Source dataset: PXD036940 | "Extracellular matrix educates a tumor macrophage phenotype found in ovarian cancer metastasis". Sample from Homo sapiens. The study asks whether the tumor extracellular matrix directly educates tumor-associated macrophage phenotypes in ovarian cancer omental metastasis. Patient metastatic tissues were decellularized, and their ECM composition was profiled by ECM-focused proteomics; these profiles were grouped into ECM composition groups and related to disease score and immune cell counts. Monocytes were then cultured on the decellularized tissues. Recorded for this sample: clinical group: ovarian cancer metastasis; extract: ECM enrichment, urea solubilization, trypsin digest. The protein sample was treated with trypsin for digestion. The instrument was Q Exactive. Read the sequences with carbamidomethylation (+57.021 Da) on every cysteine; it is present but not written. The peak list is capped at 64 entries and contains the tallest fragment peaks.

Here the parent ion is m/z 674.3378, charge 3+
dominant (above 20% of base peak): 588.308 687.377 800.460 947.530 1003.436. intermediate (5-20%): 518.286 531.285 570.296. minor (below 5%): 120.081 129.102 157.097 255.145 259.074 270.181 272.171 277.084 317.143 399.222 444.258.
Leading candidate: (+43.01)-LLEM(+15.99)EEQAAFLVGSATPR
ID confidence: probable, 90%
Theoretical neutral mass: 2019.9935 Da
Precursor error: -1.0 ppm
Matched intensity: 97%
Bond coverage: 11 of 17
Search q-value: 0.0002
Protein match: Amine oxidase [copper-containing] 3 (AOC3, Q16853)
Neutral mass: 2019.992 Da
Stretches of unproven order: M4-A8, A15-T16, P17-R18
Fragment assignments: 120.081 imm(F), 129.102 a1, 157.097 b1, 255.145 y2-NH3, 259.074 int. EM(+15.99)-H2O, 270.181 b2, 272.171 y2, 277.084 int. EM(+15.99), 317.143 int. GSAT, 399.222 b3, 444.258 y4, 531.285 y5, 570.296 y6-H2O, 588.308 y6, 687.377 y7, 800.460 y8, 947.530 y9, 1003.436 b8